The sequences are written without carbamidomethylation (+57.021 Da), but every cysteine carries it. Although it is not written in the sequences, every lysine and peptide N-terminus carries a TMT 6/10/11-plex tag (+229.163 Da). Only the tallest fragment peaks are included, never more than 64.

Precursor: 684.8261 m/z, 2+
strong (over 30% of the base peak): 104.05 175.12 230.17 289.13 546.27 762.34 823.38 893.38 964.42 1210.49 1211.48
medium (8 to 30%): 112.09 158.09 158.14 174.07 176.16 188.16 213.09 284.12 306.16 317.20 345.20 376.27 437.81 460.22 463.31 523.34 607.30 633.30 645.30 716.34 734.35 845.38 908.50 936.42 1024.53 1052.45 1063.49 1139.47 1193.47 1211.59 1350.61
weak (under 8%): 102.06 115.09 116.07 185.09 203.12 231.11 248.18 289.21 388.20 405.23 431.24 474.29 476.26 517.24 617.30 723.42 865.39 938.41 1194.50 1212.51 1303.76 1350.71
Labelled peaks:
ion	m/z
y1	175.12
y2	306.16
y3	405.23
y4	476.26
y5	607.30
y7	823.38
y8	938.41
y9	1052.45
b1	317.20
b2	431.24
b3	546.27
b4	633.30
b5	762.34
b6	893.38
b7	964.42
b8	1063.49
y1-NH3	158.09
y2-NH3	289.13
y3-NH3	388.20
a1	289.21
a5	734.35
a6	865.39
a7	936.42
VM-CO internal	203.12
VM internal	231.11
E immonium	102.06
M immonium	104.05
R-NH3 immonium	112.09
whole tag	230.17
Best match: SNDSEMAVMR (confidence 99%)
Modifications: only the fixed ones
Molecular formula: C51[13C]4H94N15[15N]O20S2
Precursor error: +0.0 ppm
Backbone bonds with an ion: 9 of 9
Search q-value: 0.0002
Protein: Transforming acidic coiled-coil-containing protein C-terminal domain-containing protein (NEMVEDRAFT_v1g100030, A7S0Q7)
Protein's organism: Nematostella vectensis

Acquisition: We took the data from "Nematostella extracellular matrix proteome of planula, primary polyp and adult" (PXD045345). Derived from Nematostella vectensis. Conditions of this sample: material: decellularized mesoglea (extracellular matrix). Cleaved with trypsin. Data acquired on Q Exactive.